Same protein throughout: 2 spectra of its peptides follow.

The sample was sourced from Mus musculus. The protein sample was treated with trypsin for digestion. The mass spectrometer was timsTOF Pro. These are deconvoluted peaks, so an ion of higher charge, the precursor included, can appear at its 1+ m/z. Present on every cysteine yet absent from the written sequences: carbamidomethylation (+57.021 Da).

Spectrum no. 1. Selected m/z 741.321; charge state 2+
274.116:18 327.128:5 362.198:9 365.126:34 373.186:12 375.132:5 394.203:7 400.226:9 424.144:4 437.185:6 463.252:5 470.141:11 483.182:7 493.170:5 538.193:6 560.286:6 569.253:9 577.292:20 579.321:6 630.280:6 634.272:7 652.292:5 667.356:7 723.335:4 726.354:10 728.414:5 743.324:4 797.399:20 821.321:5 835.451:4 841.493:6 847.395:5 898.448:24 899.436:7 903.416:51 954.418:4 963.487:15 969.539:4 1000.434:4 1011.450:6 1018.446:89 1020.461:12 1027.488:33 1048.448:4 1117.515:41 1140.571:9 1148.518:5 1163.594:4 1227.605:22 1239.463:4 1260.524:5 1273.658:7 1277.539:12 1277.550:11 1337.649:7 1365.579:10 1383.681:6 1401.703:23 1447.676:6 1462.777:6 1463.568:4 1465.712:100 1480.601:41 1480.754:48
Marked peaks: 362.198: y3+ +TNK, 463.252: y4+ +T, 577.292: y5+ +N, 903.416: y7+ +YY, 1018.446: y8+ +D, 1117.515: y9+ +V, 1277.550: y10+ +C, 365.126: b3+ +GFC, 723.335: y6-NH3+, 1000.434: y8-H2O+, 1260.524: y10-NH3+, 630.280: y10-H2O++, 375.132: internal CVD, 538.193: internal CVDY
Best hit: GFCVDYYNTTNK
Confidence: confident, 99%

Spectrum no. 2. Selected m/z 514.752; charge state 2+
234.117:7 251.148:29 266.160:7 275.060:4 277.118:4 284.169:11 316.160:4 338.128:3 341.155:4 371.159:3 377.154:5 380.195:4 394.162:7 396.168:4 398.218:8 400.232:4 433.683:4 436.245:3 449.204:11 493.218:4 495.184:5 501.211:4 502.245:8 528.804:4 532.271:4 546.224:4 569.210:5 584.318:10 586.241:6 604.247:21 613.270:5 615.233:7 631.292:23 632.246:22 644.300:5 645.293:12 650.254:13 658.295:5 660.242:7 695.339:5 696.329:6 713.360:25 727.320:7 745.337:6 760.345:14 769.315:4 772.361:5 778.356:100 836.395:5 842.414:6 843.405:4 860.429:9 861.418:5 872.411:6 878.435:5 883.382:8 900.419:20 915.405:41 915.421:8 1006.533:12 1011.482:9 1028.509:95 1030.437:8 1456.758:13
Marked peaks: 284.169: y2+ +HK, 502.245: y4+ +MS, 631.292: y5+ +E, 778.356: y6+ +F, 915.421: y7+ +H, 251.148: b2+ +LH, 398.218: b3+ +F, 658.295: b5+ +EM, 745.337: b6+ +S, 266.160: y2-H2O+, 613.270: y5-H2O+, 760.345: y6-H2O+, 449.204: y7-H2O++, 727.320: b6-H2O+
Best hit: LHFEMSHK
Confidence: confident, 99%

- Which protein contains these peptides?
  A-kinase anchor protein 3 (Akap3, O88987).

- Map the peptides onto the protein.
  GFCVDYYNTTNK (81-92), LHFEMSHK (98-105).

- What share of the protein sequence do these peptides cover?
  In residues: 20 of 864, or 2%.